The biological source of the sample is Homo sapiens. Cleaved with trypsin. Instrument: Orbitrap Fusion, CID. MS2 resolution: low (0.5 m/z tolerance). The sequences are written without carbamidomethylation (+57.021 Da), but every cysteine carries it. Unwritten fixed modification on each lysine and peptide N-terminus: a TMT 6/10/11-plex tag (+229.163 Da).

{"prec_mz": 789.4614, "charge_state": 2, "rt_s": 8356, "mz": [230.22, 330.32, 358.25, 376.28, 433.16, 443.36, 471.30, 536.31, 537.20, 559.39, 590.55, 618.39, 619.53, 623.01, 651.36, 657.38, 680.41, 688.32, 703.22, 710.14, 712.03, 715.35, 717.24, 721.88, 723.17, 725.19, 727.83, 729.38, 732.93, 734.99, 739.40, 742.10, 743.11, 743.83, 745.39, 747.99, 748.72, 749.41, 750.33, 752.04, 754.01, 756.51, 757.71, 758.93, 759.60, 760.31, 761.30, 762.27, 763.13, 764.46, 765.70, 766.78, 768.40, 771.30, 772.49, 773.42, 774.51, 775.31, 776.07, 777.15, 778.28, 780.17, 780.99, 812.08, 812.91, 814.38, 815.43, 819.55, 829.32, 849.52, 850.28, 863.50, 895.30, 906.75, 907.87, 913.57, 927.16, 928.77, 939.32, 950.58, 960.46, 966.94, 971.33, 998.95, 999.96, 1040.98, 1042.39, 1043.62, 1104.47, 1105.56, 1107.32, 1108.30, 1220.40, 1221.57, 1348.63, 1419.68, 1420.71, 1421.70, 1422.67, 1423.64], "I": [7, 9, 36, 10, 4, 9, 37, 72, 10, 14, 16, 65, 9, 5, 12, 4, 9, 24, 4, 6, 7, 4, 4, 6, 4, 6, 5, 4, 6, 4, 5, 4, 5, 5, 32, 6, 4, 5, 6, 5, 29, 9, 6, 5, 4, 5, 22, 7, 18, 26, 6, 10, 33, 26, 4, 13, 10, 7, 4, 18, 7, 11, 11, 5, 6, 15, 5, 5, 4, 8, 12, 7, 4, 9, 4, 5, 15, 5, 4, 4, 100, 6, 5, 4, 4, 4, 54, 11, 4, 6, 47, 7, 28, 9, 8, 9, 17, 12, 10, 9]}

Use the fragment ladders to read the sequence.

Precursor m/z = 789.4614, charge = 2+, neutral mass = 1576.908 Da.

The y-ion series, read from the C-terminus, with a start of 19.018 (water plus a proton):
y1 376.28: +357.26 = K(+229.16)
y2 536.31: +160.03 = C(+57.02)
y3 651.36: +115.05 = D
y4 764.46: +113.10 = L/I
y5 863.50: +99.04 = V
y6 960.46: +96.96 = P
y7 1107.32: +146.86 = F
y8 1220.40: +113.08 = L/I
How far from the last y ion to MH+? 357.52 = Q with the terminal +229.16

With a proton (1.007) as the starting point, the b ladder from the N-terminus reads:
b1 358.25: +357.24 = Q with the terminal +229.16
b2 471.30: +113.05 = L/I
b3 618.39: +147.09 = F
b4 715.35: +96.96 = P
b5 814.38: +99.03 = V
b7 1042.39: +228.01 = a gap, perhaps D + L/I, or E + V, or M + P, or N + N
Final b -> MH+ less water: 517.51 = a gap, perhaps C(+57.02) + K(+229.16)

The peptide assignment is QIFPVLDCK, for which the calculated mass is 1576.905 Da. These steps cannot tell L from I.

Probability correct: 0.99
Peak labels: a1 (330.32), b1 (358.25), y1 (376.28), a2 (443.36), b2 (471.30), y2 (536.31), y2 M+1 (537.20), b3 (618.39), b3 M+1 (619.53), y3 (651.36), b4 (715.35), y4 (764.46), prec-H2O^2 (780.17), b5 (814.38), b5 M+1 (815.43), y5 (863.50), y6 (960.46), b7 (1042.39), y7 (1107.32), y7 M+1 (1108.30), y8 (1220.40), y8 M+1 (1221.57)